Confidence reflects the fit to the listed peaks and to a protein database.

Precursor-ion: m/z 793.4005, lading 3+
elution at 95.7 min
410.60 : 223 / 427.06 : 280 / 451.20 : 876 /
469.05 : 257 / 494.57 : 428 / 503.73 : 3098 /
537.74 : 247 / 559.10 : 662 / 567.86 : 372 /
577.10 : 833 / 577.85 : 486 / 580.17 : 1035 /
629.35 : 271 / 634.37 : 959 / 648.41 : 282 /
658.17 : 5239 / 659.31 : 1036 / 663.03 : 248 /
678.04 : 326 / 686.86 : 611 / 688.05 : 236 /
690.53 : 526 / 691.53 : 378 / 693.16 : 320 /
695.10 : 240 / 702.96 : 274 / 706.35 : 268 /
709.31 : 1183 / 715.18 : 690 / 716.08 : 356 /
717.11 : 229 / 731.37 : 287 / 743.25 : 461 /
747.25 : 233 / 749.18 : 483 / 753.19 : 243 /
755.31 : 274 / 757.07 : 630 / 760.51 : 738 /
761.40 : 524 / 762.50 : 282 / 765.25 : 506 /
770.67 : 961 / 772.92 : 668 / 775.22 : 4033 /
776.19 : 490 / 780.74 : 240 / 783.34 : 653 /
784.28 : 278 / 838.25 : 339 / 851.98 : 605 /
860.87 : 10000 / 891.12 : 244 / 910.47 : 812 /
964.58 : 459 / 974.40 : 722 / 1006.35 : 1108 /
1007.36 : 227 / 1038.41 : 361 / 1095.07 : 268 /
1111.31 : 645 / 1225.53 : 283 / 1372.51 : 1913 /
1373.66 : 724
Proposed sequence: (+42.01)-M(+15.99)LQQVPENINFPAEEEK(+304.21)
Confidence in the match: 0.99
Elemental formula: C98[13C]7H165N23[15N]2O35S
Calculated monoisotopic mass: 2377.1796 Da
Intensity explained: 63%
Species: Homo sapiens
Residues the ladder does not order: E7-I9, P12-A13
Fragment ions: 451.20 y1+; 503.73 y6++; 559.10 b4+; 577.10 y7++; 580.17 y2+; 634.37 y8++; 658.17 b5+; 659.31 b5+ M+1; 709.31 y3+; 755.31 b6+; 770.67 b13++; 838.25 y4+; 860.87 y12++; 910.47 y13++; 974.40 y14++; 1006.35 y6+; 1007.36 y6+ M+1; 1038.41 y15++; 1095.07 y16++; 1111.31 b9+; 1225.53 b10+; 1372.51 b11+; 1373.66 b11+ M+1

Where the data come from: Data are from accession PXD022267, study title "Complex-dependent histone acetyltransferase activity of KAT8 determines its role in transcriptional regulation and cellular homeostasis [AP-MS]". Taxon: Homo sapiens. Sample conditions: strain: THP-1; material: cells, anti-FLAG immunoprecipitate; treatment: anti-FLAG pull-down; mixed bait: parental, FLAG-KANSL2, FLAG-KANSL3, FLAG-KAT8. Peptides were produced with trypsin as the protease. Peptides were fragmented with CID and the spectra were recorded on Orbitrap Fusion Lumos. Fragments were measured at unit resolution, so match them within 0.5 m/z.